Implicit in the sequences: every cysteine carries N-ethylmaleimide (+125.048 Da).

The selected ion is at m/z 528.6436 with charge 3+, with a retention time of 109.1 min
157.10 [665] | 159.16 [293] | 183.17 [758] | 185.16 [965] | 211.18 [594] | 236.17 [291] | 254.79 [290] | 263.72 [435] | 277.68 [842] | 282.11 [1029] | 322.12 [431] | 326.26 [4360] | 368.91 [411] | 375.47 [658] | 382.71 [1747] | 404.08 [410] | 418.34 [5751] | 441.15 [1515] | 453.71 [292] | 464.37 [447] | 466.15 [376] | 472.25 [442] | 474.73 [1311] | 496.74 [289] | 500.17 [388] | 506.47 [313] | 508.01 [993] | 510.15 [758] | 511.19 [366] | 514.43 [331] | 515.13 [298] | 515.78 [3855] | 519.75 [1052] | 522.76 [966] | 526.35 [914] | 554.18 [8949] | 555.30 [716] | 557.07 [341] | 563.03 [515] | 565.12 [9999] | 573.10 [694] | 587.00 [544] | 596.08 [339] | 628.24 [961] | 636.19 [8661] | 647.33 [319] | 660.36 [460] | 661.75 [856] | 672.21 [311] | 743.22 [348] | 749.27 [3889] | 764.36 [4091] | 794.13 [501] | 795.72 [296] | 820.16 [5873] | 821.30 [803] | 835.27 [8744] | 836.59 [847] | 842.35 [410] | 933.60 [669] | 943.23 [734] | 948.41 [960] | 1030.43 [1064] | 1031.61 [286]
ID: RLNGIPIAIAGWFR
Confidence: 0.99
PTMs: none | Molecular formula: C75H118N22O16 | Theoretical neutral mass: 1582.9096 Da | Mass error: -0.4 ppm | Matched intensity: 78% | Bonds covered: 9 of 13 | Precursor neutral mass: 1582.909 Da
Peak labels: 277.68 [b5++], 322.12 [y2], 326.26 [b6++], 382.71 [b7++], 418.34 [b8++], 441.15 [b4], 474.73 [b9++], 508.01 [y3], 510.15 [b10++], 515.78 [y9++], 522.76 [prec-H2O+++], 554.18 [b5], 555.30 [b5 isotope], 565.12 [y4], 636.19 [y5], 749.27 [y6], 764.36 [b7], 820.16 [y7], 821.30 [y7 isotope], 835.27 [b8], 948.41 [b9], 1030.43 [y9], 1031.61 [y9 isotope]

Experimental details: The sample was digested using trypsin. Instrument and fragmentation method: Orbitrap Fusion Lumos, HCD. Expect fragment mass errors of up to 0.5 m/z.